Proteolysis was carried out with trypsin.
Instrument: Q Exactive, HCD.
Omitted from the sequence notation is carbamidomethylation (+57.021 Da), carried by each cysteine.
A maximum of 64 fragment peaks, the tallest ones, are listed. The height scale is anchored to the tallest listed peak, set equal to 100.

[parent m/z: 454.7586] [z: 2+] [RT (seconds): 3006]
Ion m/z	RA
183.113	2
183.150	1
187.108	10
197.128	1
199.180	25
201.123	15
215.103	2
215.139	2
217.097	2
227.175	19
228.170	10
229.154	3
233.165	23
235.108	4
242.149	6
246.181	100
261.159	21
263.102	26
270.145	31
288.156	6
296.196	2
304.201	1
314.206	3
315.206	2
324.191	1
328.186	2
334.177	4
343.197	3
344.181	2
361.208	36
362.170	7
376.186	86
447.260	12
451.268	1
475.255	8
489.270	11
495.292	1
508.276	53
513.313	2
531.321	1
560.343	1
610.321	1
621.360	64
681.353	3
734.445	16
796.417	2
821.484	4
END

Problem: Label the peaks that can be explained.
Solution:
y2 246.181
y3 361.208
y4 508.276
y5 621.360
y6 734.445
y7 821.484
b3 288.156
y2-18 228.170
y2-17 229.154
y3-18 343.197
y3-17 344.181
b3-18 270.145
internal-SI-18 183.113
internal-DV-28 187.108
internal-IL-28 199.180
internal-SI 201.123
internal-DV 215.103
internal-IL 227.175
internal-LF-28 233.165
internal-FD-28 235.108
internal-LF 261.159
internal-FD 263.102
internal-SIL-18 296.196
internal-SIL 314.206
internal-FDV 362.170
internal-LFD 376.186
internal-LFDV 475.255
internal-ILFD 489.270

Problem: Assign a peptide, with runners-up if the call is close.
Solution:
  SSILFDVK - 0.99